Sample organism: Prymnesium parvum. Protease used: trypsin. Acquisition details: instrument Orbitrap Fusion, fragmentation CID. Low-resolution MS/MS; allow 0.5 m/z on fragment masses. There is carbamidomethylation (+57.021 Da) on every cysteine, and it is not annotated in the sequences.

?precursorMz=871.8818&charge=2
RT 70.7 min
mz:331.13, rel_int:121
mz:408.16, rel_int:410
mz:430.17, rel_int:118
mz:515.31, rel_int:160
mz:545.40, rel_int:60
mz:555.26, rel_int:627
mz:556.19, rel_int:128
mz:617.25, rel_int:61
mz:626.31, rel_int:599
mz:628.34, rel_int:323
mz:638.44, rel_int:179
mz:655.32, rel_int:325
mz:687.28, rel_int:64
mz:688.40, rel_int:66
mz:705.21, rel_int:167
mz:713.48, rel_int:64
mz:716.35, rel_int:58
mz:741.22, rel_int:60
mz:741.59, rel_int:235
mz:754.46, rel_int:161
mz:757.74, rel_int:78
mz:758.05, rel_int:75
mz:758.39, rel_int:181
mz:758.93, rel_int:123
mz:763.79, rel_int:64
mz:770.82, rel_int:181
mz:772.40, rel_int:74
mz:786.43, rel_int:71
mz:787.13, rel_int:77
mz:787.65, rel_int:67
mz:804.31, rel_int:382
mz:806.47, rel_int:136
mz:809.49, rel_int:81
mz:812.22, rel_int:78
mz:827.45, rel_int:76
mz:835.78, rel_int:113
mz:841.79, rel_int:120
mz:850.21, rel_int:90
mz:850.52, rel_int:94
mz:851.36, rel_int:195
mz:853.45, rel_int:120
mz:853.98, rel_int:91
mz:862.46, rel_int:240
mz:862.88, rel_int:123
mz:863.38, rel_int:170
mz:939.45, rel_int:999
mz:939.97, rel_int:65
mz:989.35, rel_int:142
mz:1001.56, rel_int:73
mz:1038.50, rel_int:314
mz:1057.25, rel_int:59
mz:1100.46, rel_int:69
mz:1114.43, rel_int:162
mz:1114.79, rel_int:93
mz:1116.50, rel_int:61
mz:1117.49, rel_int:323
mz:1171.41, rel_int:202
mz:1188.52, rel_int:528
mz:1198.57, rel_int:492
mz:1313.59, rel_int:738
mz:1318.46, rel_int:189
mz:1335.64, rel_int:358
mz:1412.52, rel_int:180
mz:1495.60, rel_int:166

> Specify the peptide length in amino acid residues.
It has 15 residues.

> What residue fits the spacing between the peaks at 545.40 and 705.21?
The residue matching the gap of 159.81 is cysteine (C) with carbamidomethylation, residue mass 160.03.

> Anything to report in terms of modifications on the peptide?
No, there is none to report.

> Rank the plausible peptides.
MAQVDCVANQAFCTK [99%]

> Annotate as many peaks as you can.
{"y8": 939.45, "y11": 1313.59, "y4": 555.26, "y5": 626.31, "b11": 1188.52, "y10": 1198.57, "y3": 408.16, "b7": 804.31, "b12": 1335.64, "b10": 1117.49, "y9": 1038.50, "b11-NH3": 1171.41, "y7-NH3": 851.36, "b12-NH3": 1318.46, "y13^2": 770.82, "y12": 1412.52, "b6": 705.21, "b13": 1495.60, "y6": 754.46, "b9": 989.35, "y14^2": 806.47, "y4+i": 556.19, "precursor-H2O^2": 862.88, "b3": 331.13, "b4": 430.17, "b7-H2O": 786.43, "b10-NH3": 1100.46, "b6-NH3": 688.40, "b6-H2O": 687.28, "b5": 545.40}